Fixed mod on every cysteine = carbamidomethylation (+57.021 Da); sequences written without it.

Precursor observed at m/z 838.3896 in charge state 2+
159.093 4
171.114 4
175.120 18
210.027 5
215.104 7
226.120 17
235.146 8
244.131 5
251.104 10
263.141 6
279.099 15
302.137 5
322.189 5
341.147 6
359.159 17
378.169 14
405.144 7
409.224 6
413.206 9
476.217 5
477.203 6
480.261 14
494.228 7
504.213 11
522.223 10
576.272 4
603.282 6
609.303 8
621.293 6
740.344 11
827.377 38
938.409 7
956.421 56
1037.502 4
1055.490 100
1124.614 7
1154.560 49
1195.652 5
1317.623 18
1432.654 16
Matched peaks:
y1: 175.12
internal-VD: 215.10
b3-18: 226.12
internal-YV-28: 235.15
b3: 244.13
internal-DY-28: 251.10
internal-YV: 263.14
internal-DY: 279.10
internal-SVD: 302.14
y2: 322.19
b4-18: 341.15
b4: 359.16
internal-VDY: 378.17
y3: 409.22
y4: 480.26
a5: 494.23
b5-18: 504.21
b5: 522.22
b6-18: 603.28
y5: 609.30
b6: 621.29
y6: 740.34
y7: 827.38
y8-18: 938.41
y8: 956.42
y9: 1055.49
y10: 1154.56
y11: 1317.62
y12: 1432.65
Peptide: GSVDYVVESMEASFR (very high)
Modifications: none
Molecular formula: C72H110N18O26S
Precursor mass error: +5.2 ppm
Intensity explained: 89%
Cleavages seen: 12 of 14
Species: Bombyx mori
Stretches of unproven order: G1-V3

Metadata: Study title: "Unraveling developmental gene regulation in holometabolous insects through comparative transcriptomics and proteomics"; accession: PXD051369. Organism(s): Bombyx mori. The peptides result from digestion with trypsin. Instrument and fragmentation method: Orbitrap Exploris 480, HCD.